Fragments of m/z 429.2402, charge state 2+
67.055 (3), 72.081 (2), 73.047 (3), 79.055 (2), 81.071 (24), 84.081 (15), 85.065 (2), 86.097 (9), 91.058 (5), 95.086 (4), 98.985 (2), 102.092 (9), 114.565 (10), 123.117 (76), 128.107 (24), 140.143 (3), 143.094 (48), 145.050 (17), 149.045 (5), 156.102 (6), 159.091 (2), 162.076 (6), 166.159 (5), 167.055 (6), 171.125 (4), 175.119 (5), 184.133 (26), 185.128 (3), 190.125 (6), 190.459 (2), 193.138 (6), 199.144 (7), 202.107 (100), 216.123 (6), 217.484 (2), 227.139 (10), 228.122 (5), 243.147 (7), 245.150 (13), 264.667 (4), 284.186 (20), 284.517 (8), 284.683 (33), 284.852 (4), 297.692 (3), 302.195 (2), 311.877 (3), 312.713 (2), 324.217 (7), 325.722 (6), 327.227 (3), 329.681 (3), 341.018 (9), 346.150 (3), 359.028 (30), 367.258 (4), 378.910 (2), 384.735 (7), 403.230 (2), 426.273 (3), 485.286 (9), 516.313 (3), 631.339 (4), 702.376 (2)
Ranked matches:
1) [+42.0106]-LADLVER | 0.40
2) other | 0.60
Observed mass: 856.466 Da
Peak annotations:
67.055 3 ?
72.081 2 imm V
73.047 3 ?
79.055 2 ?
81.071 24 ?
84.081 15 ?
85.065 2 ?
86.097 9 imm L/I
91.058 5 ?
95.086 4 ?
98.985 2 ?
102.092 9 ?
114.565 10 ?
123.117 76 ?
128.107 24 a1
140.143 3 ?
143.094 48 ?
145.050 17 ?
149.045 5 ?
156.102 6 b1
159.091 2 ?
162.076 6 ?
166.159 5 ?
167.055 6 ?
171.125 4 ?
175.119 5 y1
184.133 26 ?
185.128 3 ?
190.125 6 ?
190.459 2 ?
193.138 6 ?
199.144 7 a2
202.107 100 ?
216.123 6 ?
217.484 2 ?
227.139 10 b2
228.122 5 ?
243.147 7 ?
245.150 13 ?
264.667 4 ?
284.186 20 ?
284.517 8 ?
284.683 33 ?
284.852 4 ?
297.692 3 ?
302.195 2 ?
311.877 3 ?
312.713 2 ?
324.217 7 ?
325.722 6 ?
327.227 3 ?
329.681 3 ?
341.018 9 ?
346.150 3 ?
359.028 30 ?
367.258 4 ?
378.910 2 ?
384.735 7 ?
403.230 2 y3
426.273 3 ?
485.286 9 ?
516.313 3 y4
631.339 4 y5
702.376 2 y6

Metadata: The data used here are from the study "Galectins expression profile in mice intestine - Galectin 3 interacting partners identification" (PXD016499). The sample derives from Mus musculus. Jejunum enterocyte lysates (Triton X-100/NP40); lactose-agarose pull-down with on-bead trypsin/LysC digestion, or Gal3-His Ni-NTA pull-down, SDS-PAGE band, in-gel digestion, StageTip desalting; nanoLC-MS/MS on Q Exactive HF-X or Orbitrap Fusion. Sample conditions: strain: C57BL/6; material: jejunum enterocytes. Protease used: trypsin. For these spectra the fragmentation method was HCD.